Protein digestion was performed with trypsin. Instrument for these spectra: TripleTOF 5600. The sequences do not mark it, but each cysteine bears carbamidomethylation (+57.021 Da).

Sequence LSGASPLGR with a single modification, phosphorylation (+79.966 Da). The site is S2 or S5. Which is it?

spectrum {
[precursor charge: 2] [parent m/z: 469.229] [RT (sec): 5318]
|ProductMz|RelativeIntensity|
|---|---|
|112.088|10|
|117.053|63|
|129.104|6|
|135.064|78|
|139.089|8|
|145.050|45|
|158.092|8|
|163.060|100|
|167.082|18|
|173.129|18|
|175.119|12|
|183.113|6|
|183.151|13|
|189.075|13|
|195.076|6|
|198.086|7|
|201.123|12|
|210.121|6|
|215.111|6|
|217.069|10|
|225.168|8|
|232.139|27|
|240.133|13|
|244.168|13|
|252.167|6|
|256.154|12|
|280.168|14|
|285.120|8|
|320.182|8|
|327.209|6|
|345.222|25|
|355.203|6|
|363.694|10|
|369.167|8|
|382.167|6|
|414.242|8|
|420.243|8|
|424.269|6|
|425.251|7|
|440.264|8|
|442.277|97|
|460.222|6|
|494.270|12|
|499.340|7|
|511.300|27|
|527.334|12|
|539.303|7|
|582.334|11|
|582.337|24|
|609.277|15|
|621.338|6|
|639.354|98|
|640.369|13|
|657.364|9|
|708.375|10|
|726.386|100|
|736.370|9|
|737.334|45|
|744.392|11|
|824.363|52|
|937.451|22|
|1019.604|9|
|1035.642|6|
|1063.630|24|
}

Fits S5, not S2: b2 at 201.123, y5 at 609.277 and y7 at 737.334. Modification site S5, peptide LSGAS[Phospho]PLGR.

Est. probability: 0.99
Labelled peaks:
m/z 112.09: imm. R-NH3
m/z 158.09: y1-NH3
m/z 173.13: a2
m/z 175.12: y1
m/z 183.11: b2-H2O
m/z 201.12: b2
m/z 215.11: y2-NH3
m/z 232.14: y2
m/z 240.13: b3-H2O
m/z 256.15: y5-H3PO4^2+
m/z 320.18: y7-H3PO4^2+
m/z 345.22: y3
m/z 363.69: y8-H3PO4^2+
m/z 369.17: y7^2+
m/z 420.24: p-H3PO4^2+
m/z 425.25: y4-NH3
m/z 442.28: y4
m/z 460.22: p-H2O^2+
m/z 511.30: y5-H3PO4
m/z 582.33: y6-H3PO4
m/z 609.28: y5
m/z 639.35: y7-H3PO4
m/z 726.39: y8-H3PO4
m/z 737.33: y7
m/z 824.36: y8
m/z 937.45: p